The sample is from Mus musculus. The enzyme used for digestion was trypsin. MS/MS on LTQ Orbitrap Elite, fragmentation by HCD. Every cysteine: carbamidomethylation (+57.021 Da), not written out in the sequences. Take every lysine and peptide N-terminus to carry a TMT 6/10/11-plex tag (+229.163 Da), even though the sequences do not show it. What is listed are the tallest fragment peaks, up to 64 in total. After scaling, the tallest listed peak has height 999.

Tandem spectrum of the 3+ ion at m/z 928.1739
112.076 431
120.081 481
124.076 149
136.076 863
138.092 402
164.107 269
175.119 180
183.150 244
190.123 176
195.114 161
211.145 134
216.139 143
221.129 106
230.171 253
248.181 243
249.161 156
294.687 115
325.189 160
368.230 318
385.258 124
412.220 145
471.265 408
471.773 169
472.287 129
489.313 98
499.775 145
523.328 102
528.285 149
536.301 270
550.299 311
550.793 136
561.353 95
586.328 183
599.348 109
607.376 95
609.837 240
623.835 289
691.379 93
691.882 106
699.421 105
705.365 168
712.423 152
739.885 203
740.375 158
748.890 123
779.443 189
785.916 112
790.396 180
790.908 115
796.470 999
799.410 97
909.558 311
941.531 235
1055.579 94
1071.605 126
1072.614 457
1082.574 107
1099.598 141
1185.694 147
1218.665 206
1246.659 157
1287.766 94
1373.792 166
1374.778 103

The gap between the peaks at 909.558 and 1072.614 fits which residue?
They sit 163.056 apart, and that matches tyrosine (Y) (residue mass 163.063).

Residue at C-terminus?
Arginine [R].

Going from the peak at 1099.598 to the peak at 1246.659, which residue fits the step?
It works out to 147.061, which fits phenylalanine (F) (residue mass 147.068).

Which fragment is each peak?
175.119 (y1), 385.258 (y3), 472.287 (y4), 586.328 (y5), 699.421 (y6), 796.470 (y7), 909.558 (y8), 1072.614 (y9), 1185.694 (y10), 1373.792 (y12), 941.531 (b6), 471.265 (b6++), 499.775 (b7++), 1099.598 (b8), 550.299 (b8++), 1246.659 (b9), 623.835 (b9++), 705.365 (b10++), 748.890 (b11++), 799.410 (b12++), 368.230 (y3-NH3), 779.443 (y7-NH3), 1055.579 (y9-NH3), 712.423 (b4-NH3), 1082.574 (b8-NH3), 739.885 (b11-H2O++), 740.375 (b11-NH3++), 790.396 (b12-H2O++), 790.908 (b12-NH3++), 1071.605 (a8), 1218.665 (a9), 183.150 (int LP-CO), 211.145 (int LP), 325.189 (int PIN), 412.220 (int PINS), 120.081 (imm F), 136.076 (imm Y), 230.171 (whole tag)

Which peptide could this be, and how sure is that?
TRELPDGTFYSTLYLPINSPLR
Confidence: 0.99

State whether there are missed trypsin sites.
The number of missed sites is 1: after R2.

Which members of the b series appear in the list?
b6, b7, b8, b9, b10, b11 and b12.

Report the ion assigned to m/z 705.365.
That's b10++ at m/z 705.365, in other words the first 10 residues (TRELPDGTFY), charge 2+.

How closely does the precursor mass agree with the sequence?
From the calculated m/z, 928.1708, an error of +3.4 ppm follows.